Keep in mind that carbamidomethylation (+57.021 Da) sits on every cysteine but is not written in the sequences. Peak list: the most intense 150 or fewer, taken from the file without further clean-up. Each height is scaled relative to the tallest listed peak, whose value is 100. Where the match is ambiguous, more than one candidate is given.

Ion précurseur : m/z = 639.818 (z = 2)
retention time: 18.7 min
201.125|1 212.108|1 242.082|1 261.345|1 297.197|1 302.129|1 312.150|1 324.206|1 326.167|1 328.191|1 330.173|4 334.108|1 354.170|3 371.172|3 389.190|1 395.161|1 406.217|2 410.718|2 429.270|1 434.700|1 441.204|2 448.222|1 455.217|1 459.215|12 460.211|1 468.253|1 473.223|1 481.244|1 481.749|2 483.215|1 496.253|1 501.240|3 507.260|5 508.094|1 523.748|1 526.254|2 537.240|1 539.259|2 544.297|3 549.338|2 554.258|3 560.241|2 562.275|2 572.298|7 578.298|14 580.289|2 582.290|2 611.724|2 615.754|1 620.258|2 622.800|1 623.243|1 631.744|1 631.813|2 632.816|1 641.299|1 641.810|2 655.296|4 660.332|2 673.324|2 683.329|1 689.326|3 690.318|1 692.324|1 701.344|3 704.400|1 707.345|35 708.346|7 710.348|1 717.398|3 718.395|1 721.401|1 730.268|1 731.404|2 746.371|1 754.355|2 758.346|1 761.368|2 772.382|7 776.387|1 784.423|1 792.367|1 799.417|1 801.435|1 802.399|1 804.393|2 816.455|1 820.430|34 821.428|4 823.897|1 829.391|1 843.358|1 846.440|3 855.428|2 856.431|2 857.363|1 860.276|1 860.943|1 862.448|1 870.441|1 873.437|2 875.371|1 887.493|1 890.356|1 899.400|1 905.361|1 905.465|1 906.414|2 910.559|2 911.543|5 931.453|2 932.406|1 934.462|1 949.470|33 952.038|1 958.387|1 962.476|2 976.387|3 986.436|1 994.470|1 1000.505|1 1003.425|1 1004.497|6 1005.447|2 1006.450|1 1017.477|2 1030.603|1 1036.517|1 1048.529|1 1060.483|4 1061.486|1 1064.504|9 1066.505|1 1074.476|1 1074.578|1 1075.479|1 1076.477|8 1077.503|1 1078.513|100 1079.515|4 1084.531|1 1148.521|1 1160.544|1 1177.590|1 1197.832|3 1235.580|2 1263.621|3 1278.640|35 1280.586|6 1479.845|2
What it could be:
  TVEEIEATMQK (confident)
Mods: none
Monoisotopic mass: 1277.6173 Da
Bond coverage: 8 of 10
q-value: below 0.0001
Measured neutral mass: 1277.621 Da
Residues whose order the peaks leave open: M9-K11
Ion assignments:
201.125 → b2
330.173 → b3
354.170 → y6(2+)
389.190 → y3-NH3
406.217 → y3
410.718 → y7(2+)
441.204 → b4-H2O
459.215 → b4
507.260 → y4
572.298 → b5
578.298 → y5
580.289 → y10-H2O(2+)
683.329 → b6-H2O
689.326 → y6-H2O
690.318 → y6-NH3
701.344 → b6
707.345 → y6
708.346 → y6 iso1
754.355 → b7-H2O
772.382 → b7
820.430 → y7
821.428 → y7 iso1
855.428 → b8-H2O
856.431 → b8-H2O iso1
873.437 → b8
931.453 → y8-H2O
949.470 → y8
1060.483 → y9-H2O
1061.486 → y9-H2O iso1
1078.513 → y9
1079.515 → y9 iso1
1160.544 → y10-NH3
1177.590 → y10
1278.640 → precursor

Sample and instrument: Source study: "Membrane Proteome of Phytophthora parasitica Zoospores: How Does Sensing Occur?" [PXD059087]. The sample was taken from Phytophthora nicotianae. Sample conditions: material: zoospore flagella membrane fraction; time: zoospore stage; medium: V8 liquid medium, then 2% water agar for 7 days, zoospores released in water; extract: membrane-enriched (Mem-PER), SDS-PAGE gel band in-gel tryptic digest. Protein cleavage by trypsin. MS instrument: timsTOF Pro.